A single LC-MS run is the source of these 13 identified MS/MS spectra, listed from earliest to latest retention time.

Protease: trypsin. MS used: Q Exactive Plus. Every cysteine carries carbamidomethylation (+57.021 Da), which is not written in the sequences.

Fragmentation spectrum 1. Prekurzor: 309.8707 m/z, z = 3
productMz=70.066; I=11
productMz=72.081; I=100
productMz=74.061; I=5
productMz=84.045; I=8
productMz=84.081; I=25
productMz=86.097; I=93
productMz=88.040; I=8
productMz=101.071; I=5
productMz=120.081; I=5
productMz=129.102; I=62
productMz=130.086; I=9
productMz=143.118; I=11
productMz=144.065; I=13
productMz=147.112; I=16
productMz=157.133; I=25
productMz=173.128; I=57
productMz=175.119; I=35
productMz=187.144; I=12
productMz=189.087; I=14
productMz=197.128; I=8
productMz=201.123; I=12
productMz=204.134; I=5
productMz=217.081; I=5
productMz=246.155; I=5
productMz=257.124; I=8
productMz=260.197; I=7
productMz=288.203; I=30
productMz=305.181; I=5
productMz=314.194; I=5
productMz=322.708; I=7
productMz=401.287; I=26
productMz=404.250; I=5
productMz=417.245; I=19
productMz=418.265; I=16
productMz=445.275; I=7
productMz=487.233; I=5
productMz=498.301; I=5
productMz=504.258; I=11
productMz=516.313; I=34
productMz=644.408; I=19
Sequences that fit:
1. VALKAGQLK 0.99
Mods: none
Matched peaks:
- imm V, 72.081
- imm L/I, 86.097
- y1-H2O+, 129.102
- y5+, 516.313
- imm K-NH3, 84.081
- y6+, 644.408
- y1+, 147.112
- a2+, 143.118
- y1-NH3+, 130.086
- imm Q-NH3, 84.045
- internal AGQ, 257.124
- y4+, 445.275
- y2+, 260.197
- y6++, 322.708
- y1++, 74.061
- y6-NH3++, 314.194
- imm Q, 101.071

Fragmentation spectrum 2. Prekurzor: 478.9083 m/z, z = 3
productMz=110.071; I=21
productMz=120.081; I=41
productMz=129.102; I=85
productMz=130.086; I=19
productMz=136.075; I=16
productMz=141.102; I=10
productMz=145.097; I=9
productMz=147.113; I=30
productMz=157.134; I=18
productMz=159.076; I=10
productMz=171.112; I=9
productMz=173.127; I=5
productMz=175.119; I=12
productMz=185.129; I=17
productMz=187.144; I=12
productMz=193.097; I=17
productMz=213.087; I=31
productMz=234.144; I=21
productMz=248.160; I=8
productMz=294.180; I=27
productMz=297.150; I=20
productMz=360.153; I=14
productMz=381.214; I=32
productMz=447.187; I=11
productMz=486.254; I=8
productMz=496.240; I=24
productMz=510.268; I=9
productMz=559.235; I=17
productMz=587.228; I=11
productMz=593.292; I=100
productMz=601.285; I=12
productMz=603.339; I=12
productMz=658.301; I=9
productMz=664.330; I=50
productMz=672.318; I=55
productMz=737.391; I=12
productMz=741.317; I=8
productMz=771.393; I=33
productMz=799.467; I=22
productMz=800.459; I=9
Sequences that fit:
1. IKEDDAVAPDFSK 0.99
Mods: none
Matched peaks:
- y5+, 593.292
- y1-H2O+, 129.102
- b6+, 672.318
- y6+, 664.330
- imm F, 120.081
- b7+, 771.393
- y3+, 381.214
- internal PD, 213.087
- y1+, 147.113
- y4+, 496.240
- y2+, 234.144
- y5++, 297.150
- y1-NH3+, 130.086
- internal PDF, 360.153
- b5+, 601.285
- internal PDFS, 447.187
- internal AV, 171.112
- b4+, 486.254

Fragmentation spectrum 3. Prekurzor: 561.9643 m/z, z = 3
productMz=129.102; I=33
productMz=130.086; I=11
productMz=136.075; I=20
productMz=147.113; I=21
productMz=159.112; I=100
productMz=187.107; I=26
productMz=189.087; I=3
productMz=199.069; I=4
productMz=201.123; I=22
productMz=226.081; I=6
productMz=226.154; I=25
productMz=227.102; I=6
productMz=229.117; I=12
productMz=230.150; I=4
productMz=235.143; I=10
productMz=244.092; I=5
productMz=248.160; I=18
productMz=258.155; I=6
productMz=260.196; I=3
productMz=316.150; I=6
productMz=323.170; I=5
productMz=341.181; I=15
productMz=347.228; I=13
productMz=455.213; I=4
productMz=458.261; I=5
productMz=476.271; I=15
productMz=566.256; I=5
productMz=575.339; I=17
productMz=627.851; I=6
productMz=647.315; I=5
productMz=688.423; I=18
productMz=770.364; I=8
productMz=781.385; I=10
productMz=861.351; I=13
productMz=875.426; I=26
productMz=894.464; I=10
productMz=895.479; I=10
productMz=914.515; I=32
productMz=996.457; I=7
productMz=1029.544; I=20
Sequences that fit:
1. SVENPKDPELVESIK 0.99
Mods: none; From protein: Endoplasmin, putative (PBANKA_1437300, A0A509B0M9); Protein positions: 713-727
Matched peaks:
- a2+, 159.112
- y1-H2O+, 129.102
- y8+, 914.515
- b2+, 187.107
- internal PK, 226.154
- internal SI, 201.123
- y1+, 147.113
- y9+, 1029.544
- y6+, 688.423
- y5+, 575.339
- internal PKD, 341.181
- y4+, 476.271
- y3+, 347.228
- internal VE, 229.117
- y1-NH3+, 130.086
- b7+, 770.364
- b9+, 996.457
- b3+, 316.150
- internal PE, 227.102
- internal EN-H2O, 226.081
- y11++, 627.851
- y4-H2O+, 458.261
- internal EN, 244.092
- internal DPEL, 455.213
- y2+, 260.196

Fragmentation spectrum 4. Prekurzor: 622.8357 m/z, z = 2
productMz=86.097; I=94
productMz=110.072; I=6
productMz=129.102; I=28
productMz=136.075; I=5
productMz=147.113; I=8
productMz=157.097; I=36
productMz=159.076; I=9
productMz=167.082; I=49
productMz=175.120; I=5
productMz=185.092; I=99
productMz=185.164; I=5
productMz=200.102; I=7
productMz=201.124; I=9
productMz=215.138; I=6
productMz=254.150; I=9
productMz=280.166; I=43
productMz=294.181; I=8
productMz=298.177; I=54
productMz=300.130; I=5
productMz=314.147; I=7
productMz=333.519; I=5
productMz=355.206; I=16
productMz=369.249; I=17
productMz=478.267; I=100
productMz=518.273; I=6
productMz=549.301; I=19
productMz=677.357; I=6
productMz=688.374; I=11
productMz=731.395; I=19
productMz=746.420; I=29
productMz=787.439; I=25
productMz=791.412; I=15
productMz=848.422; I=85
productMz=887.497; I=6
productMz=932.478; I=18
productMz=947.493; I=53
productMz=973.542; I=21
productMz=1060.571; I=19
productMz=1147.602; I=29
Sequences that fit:
1. PSIVGNQAPSFK 0.99
Mods: none; From protein: Thioredoxin peroxidase 1 (PBANKA_1302800, A0A509AR63); Protein positions: 2-13
Matched peaks:
- y4+, 478.267
- b2+, 185.092
- imm L/I, 86.097
- y8+, 848.422
- b3+, 298.177
- y9+, 947.493
- b2-H2O+, 167.082
- b3-H2O+, 280.166
- a2+, 157.097
- y11+, 1147.602
- y1-H2O+, 129.102
- y5+, 549.301
- y10+, 1060.571
- y7+, 791.412
- internal SI, 201.124
- y2+, 294.181
- y1+, 147.113
- internal QA, 200.102
- internal NQA, 314.147
- y6+, 677.357
- internal GNQ, 300.130
Likely also present: GTLSVVAVYHAK, charge 2, m/z 622.85; its peaks: b2+ 159.076, y3+ 355.206, y4+ 518.273, y6+ 688.374, y9+ 973.542

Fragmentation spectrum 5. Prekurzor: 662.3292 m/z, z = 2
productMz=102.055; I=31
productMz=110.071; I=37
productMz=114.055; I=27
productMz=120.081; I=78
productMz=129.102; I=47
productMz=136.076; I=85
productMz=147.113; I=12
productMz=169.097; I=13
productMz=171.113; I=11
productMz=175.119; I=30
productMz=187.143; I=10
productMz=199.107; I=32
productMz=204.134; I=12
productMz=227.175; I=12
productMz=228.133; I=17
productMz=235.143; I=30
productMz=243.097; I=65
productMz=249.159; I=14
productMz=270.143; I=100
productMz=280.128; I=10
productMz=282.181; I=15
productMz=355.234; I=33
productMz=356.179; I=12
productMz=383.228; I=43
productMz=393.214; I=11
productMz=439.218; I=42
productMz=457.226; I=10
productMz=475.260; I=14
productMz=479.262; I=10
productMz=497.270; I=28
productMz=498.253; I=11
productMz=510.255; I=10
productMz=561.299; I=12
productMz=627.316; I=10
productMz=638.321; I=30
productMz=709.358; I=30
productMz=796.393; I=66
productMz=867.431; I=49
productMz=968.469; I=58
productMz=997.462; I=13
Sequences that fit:
1. [Acetyl]-AELTASAYGAATR 0.99
Mods: acetylation on the N-terminus; From protein: Uncharacterized protein (PBANKA_0800400, A0A509AKH1); Protein positions: 2-14
Matched peaks:
- imm Y, 136.076
- y8+, 796.393
- b2+, 243.097
- y10+, 968.469
- y9+, 867.431
- b4-H2O+, 439.218
- imm E, 102.055
- y7+, 709.358
- y1+, 175.119
- y6+, 638.321
- b1+, 114.055
- y5+, 475.260
- b3+, 356.179
- b4+, 457.226
- b5-H2O+, 510.255

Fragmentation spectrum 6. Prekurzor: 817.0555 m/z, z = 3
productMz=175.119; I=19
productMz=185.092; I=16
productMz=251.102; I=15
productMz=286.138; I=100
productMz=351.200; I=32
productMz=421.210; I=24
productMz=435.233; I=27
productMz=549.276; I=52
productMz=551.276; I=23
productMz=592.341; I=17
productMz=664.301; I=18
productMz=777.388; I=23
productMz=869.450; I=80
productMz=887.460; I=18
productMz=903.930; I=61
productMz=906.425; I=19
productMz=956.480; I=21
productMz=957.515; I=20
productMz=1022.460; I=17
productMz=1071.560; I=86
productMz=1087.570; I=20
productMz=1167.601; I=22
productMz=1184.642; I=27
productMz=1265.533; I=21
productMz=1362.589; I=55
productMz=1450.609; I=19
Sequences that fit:
1. SFLHTSLTISPEDDEIDNPYR 0.90
Mods: none; From protein: Plasmodium RESA N-terminal domain-containing protein (PBANKA_1229000, A0A509AMG6); Protein positions: 235-255
Matched peaks:
- b8-H2O+, 869.450
- y11+, 1362.589
- y4+, 549.276
- y3+, 435.233
- b11+, 1184.642
- y6+, 777.388
- y10+, 1265.533
- b10+, 1087.570
- y7+, 906.425
- y1+, 175.119
- b8+, 887.460
- y5+, 664.301
- internal SP, 185.092

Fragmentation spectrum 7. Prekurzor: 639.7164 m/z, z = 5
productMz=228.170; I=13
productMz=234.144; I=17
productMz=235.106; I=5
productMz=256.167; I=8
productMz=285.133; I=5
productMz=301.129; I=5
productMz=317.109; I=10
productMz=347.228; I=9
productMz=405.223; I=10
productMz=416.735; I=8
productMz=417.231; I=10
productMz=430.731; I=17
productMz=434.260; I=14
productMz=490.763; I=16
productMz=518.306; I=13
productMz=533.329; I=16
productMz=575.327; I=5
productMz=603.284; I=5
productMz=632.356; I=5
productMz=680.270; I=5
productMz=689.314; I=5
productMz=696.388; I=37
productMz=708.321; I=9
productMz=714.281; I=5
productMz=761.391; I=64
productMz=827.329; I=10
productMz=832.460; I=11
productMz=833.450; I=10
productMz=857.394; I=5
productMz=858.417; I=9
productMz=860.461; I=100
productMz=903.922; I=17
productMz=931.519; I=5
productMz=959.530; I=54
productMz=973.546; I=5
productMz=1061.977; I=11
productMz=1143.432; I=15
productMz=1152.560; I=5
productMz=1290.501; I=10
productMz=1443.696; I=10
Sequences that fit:
1. GPHLLGGEVVLGGSDPEHYQGDFHYVSLSK 0.99
Mods: none
Matched peaks:
- b9+, 860.461
- b8+, 761.391
- b10+, 959.530
- y6+, 696.388
- y2+, 234.144
- y15++, 903.922
- b9++, 430.731
- y8++, 490.763
- y5+, 533.329
- y4+, 434.260
- b5+, 518.306
- y19++, 1061.977
- y7++, 417.231
- y7+, 833.450
- y12+, 1443.696
- internal GGSD, 317.109
- b4+, 405.223
- y19+++, 708.321
- y3+, 347.228
- b6+, 575.327
- internal FH, 285.133
- y10+, 1152.560
- y18+++, 689.314
- b7+, 632.356
- internal HY, 301.129

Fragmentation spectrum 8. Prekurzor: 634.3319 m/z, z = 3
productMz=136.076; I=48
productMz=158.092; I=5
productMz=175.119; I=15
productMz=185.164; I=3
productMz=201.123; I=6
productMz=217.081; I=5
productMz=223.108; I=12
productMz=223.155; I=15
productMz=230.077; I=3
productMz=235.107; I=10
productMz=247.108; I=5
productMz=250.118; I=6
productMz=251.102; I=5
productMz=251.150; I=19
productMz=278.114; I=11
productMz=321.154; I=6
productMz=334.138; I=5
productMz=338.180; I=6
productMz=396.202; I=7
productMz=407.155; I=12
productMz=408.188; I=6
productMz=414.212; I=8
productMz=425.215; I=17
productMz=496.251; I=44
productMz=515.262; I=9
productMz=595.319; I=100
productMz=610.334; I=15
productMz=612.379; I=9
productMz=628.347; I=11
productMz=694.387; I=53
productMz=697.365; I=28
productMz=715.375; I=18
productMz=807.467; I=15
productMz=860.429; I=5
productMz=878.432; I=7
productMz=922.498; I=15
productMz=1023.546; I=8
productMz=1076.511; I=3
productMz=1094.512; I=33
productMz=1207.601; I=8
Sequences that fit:
1. HIYTISYTDLVVASYR 0.99
Mods: none
Matched peaks:
- y5+, 595.319
- y6+, 694.387
- imm Y, 136.076
- y4+, 496.251
- b9+, 1094.512
- b6-H2O+, 697.365
- b2+, 251.150
- b6+, 715.375
- y3+, 425.215
- y1+, 175.119
- y8+, 922.498
- y7+, 807.467
- b5-H2O+, 610.334
- a2+, 223.155
- internal SY-CO, 223.108
- b5+, 628.347
- b4+, 515.262
- y9+, 1023.546
- b10+, 1207.601
- b3+, 414.212
- b7+, 878.432
- b3-H2O+, 396.202
- internal IS, 201.123
- y2+, 338.180
- y3-NH3+, 408.188
- y2-NH3+, 321.154
- b7-H2O+, 860.429
- internal SY, 251.102
- internal TD, 217.081
- y1-NH3+, 158.092
- b9-H2O+, 1076.511

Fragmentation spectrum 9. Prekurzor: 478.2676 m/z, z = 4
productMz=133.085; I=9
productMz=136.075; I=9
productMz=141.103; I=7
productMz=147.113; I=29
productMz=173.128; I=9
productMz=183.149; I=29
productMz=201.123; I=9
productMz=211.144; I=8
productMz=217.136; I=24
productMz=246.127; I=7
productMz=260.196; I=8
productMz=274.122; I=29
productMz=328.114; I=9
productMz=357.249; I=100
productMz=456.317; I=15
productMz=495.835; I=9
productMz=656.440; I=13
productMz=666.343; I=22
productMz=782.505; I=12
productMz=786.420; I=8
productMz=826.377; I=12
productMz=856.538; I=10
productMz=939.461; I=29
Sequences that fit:
1. ICPKPDDLPFATVVPLK 0.99
Mods: only the fixed ones
Matched peaks:
- y3+, 357.249
- internal LP-CO, 183.149
- b2+, 274.122
- b8+, 939.461
- y1+, 147.113
- internal PKPDDL, 666.343
- y4+, 456.317
- y6+, 656.440
- b7+, 826.377
- y8-H2O+, 856.538
- internal TV-CO, 173.128
- internal PDD, 328.114
- internal TV, 201.123
- y2+, 260.196
- internal LP, 211.144
- a2+, 246.127

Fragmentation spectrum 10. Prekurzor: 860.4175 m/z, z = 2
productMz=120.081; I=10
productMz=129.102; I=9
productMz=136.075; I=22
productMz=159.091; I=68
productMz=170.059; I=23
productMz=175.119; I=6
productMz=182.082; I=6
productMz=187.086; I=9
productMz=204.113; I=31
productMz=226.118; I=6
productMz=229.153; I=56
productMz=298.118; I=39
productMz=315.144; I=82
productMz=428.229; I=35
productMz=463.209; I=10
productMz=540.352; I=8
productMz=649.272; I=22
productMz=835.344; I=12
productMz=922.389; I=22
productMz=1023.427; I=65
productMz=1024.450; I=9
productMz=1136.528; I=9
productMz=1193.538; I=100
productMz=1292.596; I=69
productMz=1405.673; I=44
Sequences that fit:
1. WQLVGITSWGEGCAR 0.99
Mods: only the fixed ones
Matched peaks:
- y11+, 1193.538
- b2+, 315.144
- y12+, 1292.596
- imm W, 159.091
- y9+, 1023.427
- y13+, 1405.673
- b2-NH3+, 298.118
- b3+, 428.229
- y6+, 649.272
- y8+, 922.389
- y7+, 835.344
- y4+, 463.209
- y10+, 1136.528
- y1+, 175.119

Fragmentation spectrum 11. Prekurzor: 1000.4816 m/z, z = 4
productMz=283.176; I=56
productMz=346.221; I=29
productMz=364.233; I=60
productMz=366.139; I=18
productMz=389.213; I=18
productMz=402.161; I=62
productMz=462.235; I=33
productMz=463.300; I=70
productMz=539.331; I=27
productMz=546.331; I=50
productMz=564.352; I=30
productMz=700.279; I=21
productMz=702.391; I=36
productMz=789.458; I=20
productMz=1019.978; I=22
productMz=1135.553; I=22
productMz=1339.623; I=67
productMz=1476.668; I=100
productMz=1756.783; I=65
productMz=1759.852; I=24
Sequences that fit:
1. HLIVTPAGCGEQNM[Oxidation]IGM[Oxidation]TPTVIAVHYLDQTEQWEK 0.90
Mods: oxidation on M14 and oxidation on M17
Matched peaks:
- y11+, 1476.668
- b4+, 463.300
- y10+, 1339.623
- b3+, 364.233
- b5-H2O+, 546.331
- y3+, 462.235
- b5+, 564.352
- b3-H2O+, 346.221
- y14+, 1759.852
- b11+, 1135.553
- b8+, 789.458

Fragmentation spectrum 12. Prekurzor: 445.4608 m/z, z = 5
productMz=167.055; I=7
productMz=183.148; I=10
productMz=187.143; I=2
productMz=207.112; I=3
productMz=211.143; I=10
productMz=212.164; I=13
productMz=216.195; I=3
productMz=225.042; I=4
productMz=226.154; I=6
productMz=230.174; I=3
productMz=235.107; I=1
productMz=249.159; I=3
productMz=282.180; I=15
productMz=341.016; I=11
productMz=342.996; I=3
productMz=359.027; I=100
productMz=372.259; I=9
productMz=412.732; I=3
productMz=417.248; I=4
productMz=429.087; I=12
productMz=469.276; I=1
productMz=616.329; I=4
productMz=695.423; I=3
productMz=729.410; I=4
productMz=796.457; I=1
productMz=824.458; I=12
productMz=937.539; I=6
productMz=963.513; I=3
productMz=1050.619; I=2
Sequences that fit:
1. TLRPLNELLPLAYIEDPKK 0.90
Mods: none
Matched peaks:
- b5-H2O++, 282.180
- b7+, 824.458
- y3+, 372.259
- b8+, 937.539
- y6+, 729.410
- y5+, 616.329
- b7++, 412.732
- b6+, 695.423
- y8+, 963.513
- a2+, 187.143
- b9+, 1050.619
- b8++, 469.276

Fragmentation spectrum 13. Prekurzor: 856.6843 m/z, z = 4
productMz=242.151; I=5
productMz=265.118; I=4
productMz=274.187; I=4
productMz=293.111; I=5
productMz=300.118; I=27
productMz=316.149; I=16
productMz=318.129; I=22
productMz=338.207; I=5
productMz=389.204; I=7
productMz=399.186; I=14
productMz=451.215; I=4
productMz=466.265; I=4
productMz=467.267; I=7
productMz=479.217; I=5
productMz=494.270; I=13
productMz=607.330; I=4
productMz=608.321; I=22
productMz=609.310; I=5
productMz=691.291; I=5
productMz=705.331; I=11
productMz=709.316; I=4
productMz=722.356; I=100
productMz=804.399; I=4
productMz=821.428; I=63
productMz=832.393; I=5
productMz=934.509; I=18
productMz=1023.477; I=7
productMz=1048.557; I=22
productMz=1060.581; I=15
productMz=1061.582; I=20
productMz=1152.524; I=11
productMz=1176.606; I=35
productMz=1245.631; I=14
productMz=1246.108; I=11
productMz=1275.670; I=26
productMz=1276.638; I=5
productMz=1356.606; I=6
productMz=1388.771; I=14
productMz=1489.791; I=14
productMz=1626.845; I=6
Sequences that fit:
1. TESVEYVDDNKLAGYLHTLVQNLVNNGYVR 0.90
Mods: none
Matched peaks:
- y6+, 722.356
- y7+, 821.428
- y10+, 1176.606
- b3-H2O+, 300.118
- y11+, 1275.670
- y9+, 1048.557
- y5+, 608.321
- b3+, 318.129
- y8+, 934.509
- internal ESV, 316.149
- y12+, 1388.771
- y13+, 1489.791
- b4-H2O+, 399.186
- b22++, 1245.631
- y4+, 494.270
- y6-NH3+, 705.331
- y14+, 1626.845
- internal EY, 293.111
- b6-H2O+, 691.291
- internal LAG, 242.151
- y7-NH3+, 804.399
- y2+, 274.187
- b6+, 709.316
- internal EY-CO, 265.118